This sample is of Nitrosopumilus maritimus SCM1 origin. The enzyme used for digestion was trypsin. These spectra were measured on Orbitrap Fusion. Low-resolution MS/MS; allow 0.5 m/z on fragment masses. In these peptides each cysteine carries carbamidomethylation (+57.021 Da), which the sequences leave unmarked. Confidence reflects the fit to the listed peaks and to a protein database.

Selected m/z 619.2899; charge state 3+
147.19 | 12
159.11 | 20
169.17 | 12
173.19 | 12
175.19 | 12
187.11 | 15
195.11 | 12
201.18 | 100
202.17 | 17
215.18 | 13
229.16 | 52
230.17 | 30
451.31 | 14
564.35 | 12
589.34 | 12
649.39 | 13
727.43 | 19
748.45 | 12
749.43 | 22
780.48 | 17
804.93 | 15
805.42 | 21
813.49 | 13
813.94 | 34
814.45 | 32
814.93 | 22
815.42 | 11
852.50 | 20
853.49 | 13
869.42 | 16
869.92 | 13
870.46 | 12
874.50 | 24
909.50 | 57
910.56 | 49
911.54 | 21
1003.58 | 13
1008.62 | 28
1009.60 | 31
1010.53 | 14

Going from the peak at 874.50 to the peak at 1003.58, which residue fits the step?
Gap 129.08: glutamate (E), residue mass 129.04.

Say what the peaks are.
y12 2+ = 813.94, y6 = 874.50, y11 2+ = 749.43, y5 = 727.43, y12-H2O 2+ = 804.93, y3 = 451.31, y7 = 1003.58, y4 = 564.35, y1 = 175.19

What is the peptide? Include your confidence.
* TQEELDHEFYLFER (0.99)